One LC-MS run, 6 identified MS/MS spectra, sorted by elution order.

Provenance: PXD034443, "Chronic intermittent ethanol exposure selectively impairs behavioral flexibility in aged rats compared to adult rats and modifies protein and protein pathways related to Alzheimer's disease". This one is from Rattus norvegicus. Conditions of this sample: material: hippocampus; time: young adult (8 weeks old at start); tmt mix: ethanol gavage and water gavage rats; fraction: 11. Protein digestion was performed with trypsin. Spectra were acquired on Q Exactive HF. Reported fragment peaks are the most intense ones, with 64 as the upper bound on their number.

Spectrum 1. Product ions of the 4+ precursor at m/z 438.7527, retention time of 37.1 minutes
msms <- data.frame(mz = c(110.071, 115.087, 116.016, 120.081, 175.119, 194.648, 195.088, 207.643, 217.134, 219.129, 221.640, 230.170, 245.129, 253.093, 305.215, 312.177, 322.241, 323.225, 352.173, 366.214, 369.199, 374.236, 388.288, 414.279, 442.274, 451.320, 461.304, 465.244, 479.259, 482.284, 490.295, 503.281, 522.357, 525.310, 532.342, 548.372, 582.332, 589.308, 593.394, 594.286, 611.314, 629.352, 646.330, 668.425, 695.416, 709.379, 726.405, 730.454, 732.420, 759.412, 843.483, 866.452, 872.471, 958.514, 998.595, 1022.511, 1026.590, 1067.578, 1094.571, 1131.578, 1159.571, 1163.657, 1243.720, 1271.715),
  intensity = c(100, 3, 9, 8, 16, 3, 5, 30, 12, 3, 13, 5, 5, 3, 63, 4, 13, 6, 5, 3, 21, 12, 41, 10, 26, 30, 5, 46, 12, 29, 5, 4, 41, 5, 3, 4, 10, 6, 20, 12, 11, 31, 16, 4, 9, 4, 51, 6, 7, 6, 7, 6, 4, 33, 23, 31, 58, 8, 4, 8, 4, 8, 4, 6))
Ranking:
1) (tmtpro)-C(cam)EK(tmtpro)PFLGHR, probability 0.99
Matched peaks: imm H at 110.071, imm F at 120.081, y1 at 175.119, int GH at 195.088, int PF-CO at 217.134, int PF at 245.129, intact tag at 305.215, y2 at 312.177, y3-NH3 at 352.173, y3 at 369.199, b1 at 465.244, y4 at 482.284, b2 at 594.286, y5 at 629.352, y6-NH3 at 709.379, y6 at 726.405, a3 at 998.595, b3 at 1026.590
Probably co-isolated: (tmtpro)-HM(ox)GLFDHAAK(tmtpro), charge 4, m/z 438.49; its peaks: y1 at 451.320, y2 at 522.357, b2 at 589.308, y3 at 593.394, b3 at 646.330, y4 at 730.454, b4 at 759.412

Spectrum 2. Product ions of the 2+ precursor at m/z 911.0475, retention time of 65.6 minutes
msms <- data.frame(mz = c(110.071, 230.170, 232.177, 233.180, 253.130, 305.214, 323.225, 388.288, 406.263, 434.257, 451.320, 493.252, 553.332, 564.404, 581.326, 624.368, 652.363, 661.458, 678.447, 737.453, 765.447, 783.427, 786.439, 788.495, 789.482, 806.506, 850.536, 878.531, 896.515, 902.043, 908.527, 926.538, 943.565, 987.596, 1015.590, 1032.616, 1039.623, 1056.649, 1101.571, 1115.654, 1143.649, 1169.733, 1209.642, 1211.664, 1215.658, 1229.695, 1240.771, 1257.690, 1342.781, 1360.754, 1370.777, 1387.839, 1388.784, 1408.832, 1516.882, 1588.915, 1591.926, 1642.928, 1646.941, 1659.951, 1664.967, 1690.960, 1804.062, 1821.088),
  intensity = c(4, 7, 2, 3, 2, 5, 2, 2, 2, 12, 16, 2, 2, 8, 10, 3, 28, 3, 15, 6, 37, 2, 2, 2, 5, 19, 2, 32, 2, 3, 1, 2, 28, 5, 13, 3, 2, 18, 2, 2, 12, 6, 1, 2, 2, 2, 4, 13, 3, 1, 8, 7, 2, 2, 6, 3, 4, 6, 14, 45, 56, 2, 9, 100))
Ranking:
1) (tmtpro)-EFAILHQNLK(tmtpro), probability 0.99
Matched peaks: imm H at 110.071, intact tag at 305.214, a1 at 406.263, b1 at 434.257, y1 at 451.320, int LHQN at 493.252, a2 at 553.332, y2 at 564.404, b2 at 581.326, a3 at 624.368, b3 at 652.363, y3 at 678.447, a4 at 737.453, b4 at 765.447, y4-H2O at 788.495, y4-NH3 at 789.482, y4 at 806.506, a5 at 850.536, b5 at 878.531, prec-H2O²⁺ at 902.043, y5-NH3 at 926.538, y5 at 943.565, a6 at 987.596, b6 at 1015.590, y6-NH3 at 1039.623, y6 at 1056.649, a7 at 1115.654, b7 at 1143.649, y7 at 1169.733, a8 at 1229.695, y8 at 1240.771, b8 at 1257.690, a9 at 1342.781, b9 at 1370.777, y9 at 1387.839, prec at 1821.088

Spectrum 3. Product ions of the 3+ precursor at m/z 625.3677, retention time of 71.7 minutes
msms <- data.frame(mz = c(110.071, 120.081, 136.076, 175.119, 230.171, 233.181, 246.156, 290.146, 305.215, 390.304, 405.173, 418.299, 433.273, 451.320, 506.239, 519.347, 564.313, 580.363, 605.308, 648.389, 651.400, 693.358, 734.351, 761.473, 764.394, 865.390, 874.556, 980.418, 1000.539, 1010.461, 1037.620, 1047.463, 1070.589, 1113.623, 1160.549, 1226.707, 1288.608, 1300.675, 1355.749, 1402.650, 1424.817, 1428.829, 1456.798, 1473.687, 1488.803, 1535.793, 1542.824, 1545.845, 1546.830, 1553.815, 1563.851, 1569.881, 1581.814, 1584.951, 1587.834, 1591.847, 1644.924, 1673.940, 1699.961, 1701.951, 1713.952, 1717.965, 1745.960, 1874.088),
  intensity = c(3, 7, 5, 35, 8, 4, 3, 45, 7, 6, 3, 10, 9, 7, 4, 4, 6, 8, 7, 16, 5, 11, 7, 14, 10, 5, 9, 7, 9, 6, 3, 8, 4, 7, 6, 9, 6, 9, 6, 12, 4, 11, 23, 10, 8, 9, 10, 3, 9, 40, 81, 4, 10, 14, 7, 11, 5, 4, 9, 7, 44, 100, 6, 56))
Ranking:
1) (tmtpro)-ITELLYK(tmtpro)DDR, probability 0.99
Matched peaks: imm Y at 136.076, y1 at 175.119, y2 at 290.146, intact tag at 305.215, a1 at 390.304, y3 at 405.173, b1 at 418.299, b2 at 519.347, b3 at 648.389, b4 at 761.473, b5 at 874.556, y5 at 1000.539, b6 at 1037.620, y6 at 1113.623, y7 at 1226.707, y8 at 1355.749, y9 at 1456.798, b8 at 1584.951, prec at 1874.088

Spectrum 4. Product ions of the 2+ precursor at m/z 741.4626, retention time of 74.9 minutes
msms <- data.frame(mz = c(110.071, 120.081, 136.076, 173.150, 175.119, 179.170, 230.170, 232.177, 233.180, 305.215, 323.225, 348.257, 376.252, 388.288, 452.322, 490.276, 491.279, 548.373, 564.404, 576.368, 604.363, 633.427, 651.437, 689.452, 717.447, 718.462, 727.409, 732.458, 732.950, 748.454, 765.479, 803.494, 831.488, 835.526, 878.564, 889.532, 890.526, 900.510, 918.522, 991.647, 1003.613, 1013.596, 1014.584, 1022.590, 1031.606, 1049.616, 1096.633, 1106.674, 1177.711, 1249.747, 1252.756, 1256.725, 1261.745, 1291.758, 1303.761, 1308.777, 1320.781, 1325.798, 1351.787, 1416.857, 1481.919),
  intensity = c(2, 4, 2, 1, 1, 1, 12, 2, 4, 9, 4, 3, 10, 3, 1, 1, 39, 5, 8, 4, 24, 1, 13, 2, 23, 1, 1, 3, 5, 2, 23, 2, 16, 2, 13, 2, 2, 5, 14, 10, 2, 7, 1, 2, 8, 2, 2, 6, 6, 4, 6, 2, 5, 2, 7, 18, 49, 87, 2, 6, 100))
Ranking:
1) (tmtpro)-ADIINSLK(tmtpro), probability 0.99
Matched peaks: intact tag at 305.215, a1 at 348.257, b1 at 376.252, b2 at 491.279, y2 at 564.404, a3 at 576.368, b3 at 604.363, y3-H2O at 633.427, y3 at 651.437, a4 at 689.452, b4 at 717.447, prec-H2O²⁺ at 732.458, prec-NH3²⁺ at 732.950, y4-NH3 at 748.454, y4 at 765.479, a5 at 803.494, b5 at 831.488, y5 at 878.564, a6 at 890.526, b6-H2O at 900.510, b6 at 918.522, y6 at 991.647, a7 at 1003.613, b7-H2O at 1013.596, b7-NH3 at 1014.584, b7 at 1031.606, y7 at 1106.674, prec at 1481.919

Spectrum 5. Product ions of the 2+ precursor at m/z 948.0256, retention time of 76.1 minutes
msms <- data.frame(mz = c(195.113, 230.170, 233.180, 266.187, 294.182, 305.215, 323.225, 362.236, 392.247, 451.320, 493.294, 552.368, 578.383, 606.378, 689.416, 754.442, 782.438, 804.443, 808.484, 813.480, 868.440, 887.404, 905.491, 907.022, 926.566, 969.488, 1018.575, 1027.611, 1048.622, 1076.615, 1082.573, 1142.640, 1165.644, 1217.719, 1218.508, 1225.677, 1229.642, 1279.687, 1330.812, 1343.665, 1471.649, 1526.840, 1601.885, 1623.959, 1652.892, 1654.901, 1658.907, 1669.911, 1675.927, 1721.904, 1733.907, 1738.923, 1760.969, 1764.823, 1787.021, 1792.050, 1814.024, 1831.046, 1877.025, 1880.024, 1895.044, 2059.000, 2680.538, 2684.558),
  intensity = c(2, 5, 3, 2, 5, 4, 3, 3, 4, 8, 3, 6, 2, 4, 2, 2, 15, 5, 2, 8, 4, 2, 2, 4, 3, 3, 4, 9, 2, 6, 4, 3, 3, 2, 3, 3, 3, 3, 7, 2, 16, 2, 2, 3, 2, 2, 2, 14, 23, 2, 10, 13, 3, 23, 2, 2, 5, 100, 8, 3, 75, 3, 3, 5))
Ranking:
1) (tmtpro)-STLM(ox)DTLFNTK(tmtpro), probability 0.90
Matched peaks: intact tag at 305.215, b1 at 392.247, y1 at 451.320, b2 at 493.294, y2 at 552.368, a3 at 578.383, b3 at 606.378, b4-CH4SO at 689.416, b5-CH4SO at 804.443, y4 at 813.480, b5 at 868.440, b6-CH4SO at 905.491, y5 at 926.566, b6 at 969.488, b7-CH4SO at 1018.575, y6 at 1027.611, b7 at 1082.573, y7 at 1142.640, b8-CH4SO at 1165.644, y8-CH4SO at 1225.677, b8 at 1229.642, b9-CH4SO at 1279.687, prec at 1895.044

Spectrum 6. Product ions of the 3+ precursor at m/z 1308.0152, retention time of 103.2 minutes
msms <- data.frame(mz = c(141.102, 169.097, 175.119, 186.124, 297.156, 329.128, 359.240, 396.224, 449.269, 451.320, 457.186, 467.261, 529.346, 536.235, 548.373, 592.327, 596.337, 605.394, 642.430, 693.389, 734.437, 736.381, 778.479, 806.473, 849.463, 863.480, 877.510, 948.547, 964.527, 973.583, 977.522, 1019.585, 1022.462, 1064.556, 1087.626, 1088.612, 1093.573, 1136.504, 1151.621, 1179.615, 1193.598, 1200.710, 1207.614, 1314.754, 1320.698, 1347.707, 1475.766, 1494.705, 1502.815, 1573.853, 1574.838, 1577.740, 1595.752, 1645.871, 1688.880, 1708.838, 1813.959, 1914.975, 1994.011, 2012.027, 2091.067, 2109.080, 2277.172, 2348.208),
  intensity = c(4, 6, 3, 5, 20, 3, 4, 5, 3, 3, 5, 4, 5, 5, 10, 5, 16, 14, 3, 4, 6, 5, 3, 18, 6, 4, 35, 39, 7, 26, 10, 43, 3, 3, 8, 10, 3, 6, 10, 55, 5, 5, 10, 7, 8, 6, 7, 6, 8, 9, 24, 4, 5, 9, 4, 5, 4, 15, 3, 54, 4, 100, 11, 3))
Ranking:
1) (tmtpro)-GSFPLAAAC(cam)PAQVAPAPPPEDAGMNLNPSFLGIALR, probability 0.99
Matched peaks: int PA-CO at 141.102, int PA at 169.097, y1 at 175.119, int PAQ at 297.156, int AC(cam)P at 329.128, y3 at 359.240, int PAQV at 396.224, b2 at 449.269, int C(cam)PAQ at 457.186, int PAQVA at 467.261, y5 at 529.346, int PPPED at 536.235, b3 at 596.337, y6 at 642.430, b4 at 693.389, a5 at 778.479, b5 at 806.473, b6 at 877.510, b7 at 948.547, y9 at 973.583, b8 at 1019.585, y10 at 1087.626, a9 at 1151.621, b9 at 1179.615, y11 at 1200.710, y12 at 1314.754, b11 at 1347.707, b12 at 1475.766, y14 at 1502.815, y15 at 1573.853, b13 at 1574.838, b14 at 1645.871, y16 at 1688.880, b16 at 1813.959, y18 at 1914.975, y19-H2O at 1994.011, y19 at 2012.027, y20-H2O at 2091.067, y20 at 2109.080, y22 at 2277.172, y23 at 2348.208
Probably co-isolated: (tmtpro)-ATDGSLQSEDWTLNM(ox)EIC(cam)DIINETEEGPK(tmtpro), charge 3, m/z 1307.30; its peaks: y1 at 451.320, y2 at 548.373, b3 at 592.327, y3 at 605.394, y4 at 734.437, b5 at 736.381, b6 at 849.463, y5 at 863.480, y6 at 964.527, b7 at 977.522, b8 at 1064.556, y7 at 1093.573, b9 at 1193.598, y8 at 1207.614, y9 at 1320.698, b11 at 1494.705, b12 at 1595.752, b13 at 1708.838